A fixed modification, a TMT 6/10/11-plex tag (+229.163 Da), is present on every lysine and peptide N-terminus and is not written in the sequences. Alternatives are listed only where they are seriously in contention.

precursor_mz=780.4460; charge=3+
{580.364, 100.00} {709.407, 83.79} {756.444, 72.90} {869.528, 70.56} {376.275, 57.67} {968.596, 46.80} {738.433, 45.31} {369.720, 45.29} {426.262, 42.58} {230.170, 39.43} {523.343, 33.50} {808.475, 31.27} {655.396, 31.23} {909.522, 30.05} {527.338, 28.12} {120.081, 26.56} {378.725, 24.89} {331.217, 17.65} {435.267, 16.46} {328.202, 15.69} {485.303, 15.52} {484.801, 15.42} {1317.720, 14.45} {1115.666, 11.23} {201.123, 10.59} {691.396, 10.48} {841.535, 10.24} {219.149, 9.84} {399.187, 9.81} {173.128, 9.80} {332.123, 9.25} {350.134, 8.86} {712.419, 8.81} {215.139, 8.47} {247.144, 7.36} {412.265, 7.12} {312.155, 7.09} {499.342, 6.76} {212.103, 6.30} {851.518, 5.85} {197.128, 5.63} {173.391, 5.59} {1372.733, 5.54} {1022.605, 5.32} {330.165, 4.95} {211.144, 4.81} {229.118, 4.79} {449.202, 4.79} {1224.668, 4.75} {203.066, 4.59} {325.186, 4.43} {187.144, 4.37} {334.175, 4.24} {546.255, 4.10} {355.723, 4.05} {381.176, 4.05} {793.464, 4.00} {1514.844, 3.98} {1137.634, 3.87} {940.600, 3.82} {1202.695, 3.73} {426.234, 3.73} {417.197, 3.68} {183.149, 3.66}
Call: TPVQTIVFSDLTVEGFK
Confidence in the match: confident
PTMs: only the fixed ones | Calculated monoisotopic mass: 2338.3190 Da | Error: -1.2 ppm | Explained intensity: 79% | Bond coverage: 15 of 16 | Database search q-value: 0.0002 | Measured neutral mass: 2338.316 Da
Peaks accounted for: imm. F = 120.081, int TV-CO = 173.128, int TI-CO = 187.144, int PV = 197.128, int TV = 201.123, int SD = 203.066, int TI = 215.139, int VF-CO = 219.149, int DL = 229.118, intact tag = 230.170, int VF = 247.144, int DLT-H2O = 312.155, int PVQ = 325.186, int DLT = 330.165, b1 = 331.217, int FSD-H2O = 332.123, int VFS = 334.175, int FSD = 350.134, y1 = 376.275, int SDLT = 417.197, int PVQT = 426.234, int VFSD = 449.202, a3 = 499.342, y2 = 523.343, b3 = 527.338, y3 = 580.364, b4 = 655.396, y4-H2O = 691.396, y4 = 709.407, b5-H2O = 738.433, b5 = 756.444, y5 = 808.475, a6 = 841.535, b6-H2O = 851.518, b6 = 869.528, y6 = 909.522, a7 = 940.600, b7 = 968.596, y7 = 1022.605, b8 = 1115.666, y8 = 1137.634, b9 = 1202.695, y9 = 1224.668, b10 = 1317.720

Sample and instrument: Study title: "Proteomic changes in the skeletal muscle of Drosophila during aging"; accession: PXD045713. The origin of the sample is Drosophila melanogaster. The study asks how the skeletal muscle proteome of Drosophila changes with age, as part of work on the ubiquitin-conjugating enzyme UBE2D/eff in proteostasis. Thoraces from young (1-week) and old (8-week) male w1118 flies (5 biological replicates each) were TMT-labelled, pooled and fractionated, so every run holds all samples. Sample details: run type: fraction series; strain: w1118; material: thorax (skeletal muscle), male; mixed conditions: age 1 week and 8 weeks; fraction: 1. Enzymatic digestion was performed using trypsin. Mass spectrometer: Orbitrap Fusion. Fragmentation method: HCD.